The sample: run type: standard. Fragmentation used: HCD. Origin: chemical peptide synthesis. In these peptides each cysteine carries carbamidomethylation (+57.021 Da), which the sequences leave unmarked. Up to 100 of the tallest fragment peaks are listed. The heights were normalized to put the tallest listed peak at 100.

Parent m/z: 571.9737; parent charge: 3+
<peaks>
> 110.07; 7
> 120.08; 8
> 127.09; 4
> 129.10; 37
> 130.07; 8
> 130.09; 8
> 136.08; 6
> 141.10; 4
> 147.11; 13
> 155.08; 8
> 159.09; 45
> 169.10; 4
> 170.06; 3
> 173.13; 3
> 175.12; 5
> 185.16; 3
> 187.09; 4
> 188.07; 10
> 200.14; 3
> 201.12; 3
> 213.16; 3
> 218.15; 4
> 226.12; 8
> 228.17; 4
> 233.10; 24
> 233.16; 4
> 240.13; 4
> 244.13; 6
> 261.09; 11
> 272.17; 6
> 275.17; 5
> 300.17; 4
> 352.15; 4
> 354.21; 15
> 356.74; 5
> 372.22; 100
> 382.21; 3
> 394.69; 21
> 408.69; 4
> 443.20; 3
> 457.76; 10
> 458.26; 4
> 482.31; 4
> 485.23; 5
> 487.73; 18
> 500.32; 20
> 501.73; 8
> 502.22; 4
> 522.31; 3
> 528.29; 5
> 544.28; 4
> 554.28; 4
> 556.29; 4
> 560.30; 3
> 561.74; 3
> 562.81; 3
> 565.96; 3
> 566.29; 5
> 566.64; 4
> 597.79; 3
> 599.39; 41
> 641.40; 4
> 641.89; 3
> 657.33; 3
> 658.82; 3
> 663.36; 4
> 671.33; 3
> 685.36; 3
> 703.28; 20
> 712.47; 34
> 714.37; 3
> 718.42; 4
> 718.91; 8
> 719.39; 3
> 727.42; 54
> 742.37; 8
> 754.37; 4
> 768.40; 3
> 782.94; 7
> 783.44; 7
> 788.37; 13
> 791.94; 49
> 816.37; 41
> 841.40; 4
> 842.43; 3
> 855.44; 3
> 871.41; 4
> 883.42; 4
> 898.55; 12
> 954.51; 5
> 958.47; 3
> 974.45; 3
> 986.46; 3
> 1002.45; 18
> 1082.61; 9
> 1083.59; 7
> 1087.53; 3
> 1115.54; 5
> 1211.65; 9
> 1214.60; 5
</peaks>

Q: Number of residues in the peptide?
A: It contains 15 residues.

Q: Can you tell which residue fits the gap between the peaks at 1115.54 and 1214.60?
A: The spacing comes out at 99.06. That corresponds to valine (V), residue mass 99.07.

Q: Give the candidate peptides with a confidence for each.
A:
1. MEGDRNIWIVKPGAK (almost certain, 99%)

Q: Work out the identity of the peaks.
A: PG-CO internal = 127.09, y1-H2O = 129.10, y1-NH3 = 130.09, y1 = 147.11, PG internal = 155.08, Imm-W = 159.09, IV-CO internal = 185.16, y2-H2O = 200.14, y2-NH3 = 201.12, IV internal = 213.16, y2 = 218.15, PGA internal = 226.12, VK internal = 228.17, a2 = 233.10, b2 = 261.09, IW-CO internal = 272.17, y3 = 275.17, IW internal = 300.17, b6²⁺ = 352.15, y4-H2O = 354.21, y7²⁺ = 356.74, y4 = 372.22, b7²⁺ = 408.69, GDRN internal = 443.20, y5 = 500.32, b8²⁺ = 501.73, y6 = 599.39, y11²⁺ = 641.40, b6 = 703.28, y7 = 712.47, y13-NH3²⁺ = 718.91, y13²⁺ = 727.42, y14-H2O²⁺ = 782.94, y14-H2O²⁺ 13C = 783.44, a7 = 788.37, y14²⁺ = 791.94, b7 = 816.37, y8 = 898.55, a8 = 974.45, b8 = 1002.45, a9 = 1087.53, b9 = 1115.54, b10 = 1214.60

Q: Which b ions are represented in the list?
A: b2, b6, b7, b8, b9 and b10.